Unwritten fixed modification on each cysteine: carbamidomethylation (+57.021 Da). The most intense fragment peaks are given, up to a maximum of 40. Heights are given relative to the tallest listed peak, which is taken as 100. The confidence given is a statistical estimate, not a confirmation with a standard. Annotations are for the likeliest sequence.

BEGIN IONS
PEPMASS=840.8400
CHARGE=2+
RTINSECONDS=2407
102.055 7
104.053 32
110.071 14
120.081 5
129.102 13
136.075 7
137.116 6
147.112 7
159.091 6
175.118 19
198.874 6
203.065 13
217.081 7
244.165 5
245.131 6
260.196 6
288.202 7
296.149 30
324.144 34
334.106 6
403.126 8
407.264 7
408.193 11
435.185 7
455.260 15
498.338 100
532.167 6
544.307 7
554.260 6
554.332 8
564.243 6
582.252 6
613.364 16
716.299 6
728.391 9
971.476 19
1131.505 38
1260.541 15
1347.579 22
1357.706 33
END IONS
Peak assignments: y1 (175.12); y2 (288.20); y4 (498.34); y5 (613.36); y6 (728.39); y8 (971.48); y9 (1131.51); y10 (1260.54); y11 (1347.58); b2 (203.07); b3 (334.11); b4-H2O (403.13); b5-H2O (532.17); internal SE (217.08); immonium E (102.06); immonium M (104.05)
Candidate sequences: {"SDMSECENDDPLLR": 0.99}
Chemical formula: C65H105N19O29S2
Calculated monoisotopic mass: 1679.6767 Da
Cleavages seen: 10 of 13
Protein: Kinesin-like protein KIF14 (KIF14, Q15058)
Organism: Homo sapiens
Residues whose order the peaks leave open: S1-D2, E7-N8, P11-L12

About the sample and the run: The sample was prepared from Homo sapiens. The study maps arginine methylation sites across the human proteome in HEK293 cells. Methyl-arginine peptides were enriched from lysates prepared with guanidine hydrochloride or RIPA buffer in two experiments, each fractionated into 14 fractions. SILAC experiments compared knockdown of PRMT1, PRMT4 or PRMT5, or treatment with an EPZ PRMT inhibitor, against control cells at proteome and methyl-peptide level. Recorded for this sample: strain: HEK293; material: cells; extract: total proteome; method: SILAC labelling; fraction: 05. Digestion was done with trypsin. Note that fragmentation was by HCD.